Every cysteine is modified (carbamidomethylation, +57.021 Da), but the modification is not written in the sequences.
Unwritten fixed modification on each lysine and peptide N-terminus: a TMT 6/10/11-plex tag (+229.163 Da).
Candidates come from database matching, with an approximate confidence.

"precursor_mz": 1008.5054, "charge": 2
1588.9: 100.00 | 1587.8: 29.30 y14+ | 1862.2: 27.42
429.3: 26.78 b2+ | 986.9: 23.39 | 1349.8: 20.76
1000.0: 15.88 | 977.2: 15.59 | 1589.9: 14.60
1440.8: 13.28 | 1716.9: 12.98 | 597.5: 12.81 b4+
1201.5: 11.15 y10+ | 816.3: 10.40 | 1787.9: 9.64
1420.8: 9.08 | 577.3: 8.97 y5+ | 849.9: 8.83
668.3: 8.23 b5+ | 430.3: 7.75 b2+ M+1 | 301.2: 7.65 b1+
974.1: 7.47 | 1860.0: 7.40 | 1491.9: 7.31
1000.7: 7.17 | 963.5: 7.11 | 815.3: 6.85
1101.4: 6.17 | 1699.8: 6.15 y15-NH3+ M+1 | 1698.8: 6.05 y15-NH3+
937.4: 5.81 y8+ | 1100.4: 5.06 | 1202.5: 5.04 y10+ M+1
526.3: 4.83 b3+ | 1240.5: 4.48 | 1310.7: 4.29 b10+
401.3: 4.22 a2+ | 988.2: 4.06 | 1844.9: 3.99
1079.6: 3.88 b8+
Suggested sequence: AQPAAFTYCAETSTLR
Estimated probability: 99%
PTMs: only the fixed ones
Chemical formula: C85[13C]4H139N22[15N]O28S
Precursor mass error: -1.1 ppm
Bonds covered: 9 of 15
Residues the ladder does not order: T7-Y8, C9-A10, T12-R16

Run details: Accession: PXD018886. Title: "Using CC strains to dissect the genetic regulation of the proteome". Taxon: Mus musculus. Conditions of this sample: material: liver; strain: Collaborative Cross inbred strains (mixed); mixed: 10 Collaborative Cross mice of both sexes plus pooled reference channel. Proteolysis was carried out with trypsin. Peptides were fragmented with CID and the spectra were recorded on Orbitrap Fusion Lumos. MS2 resolution: low (0.5 m/z tolerance).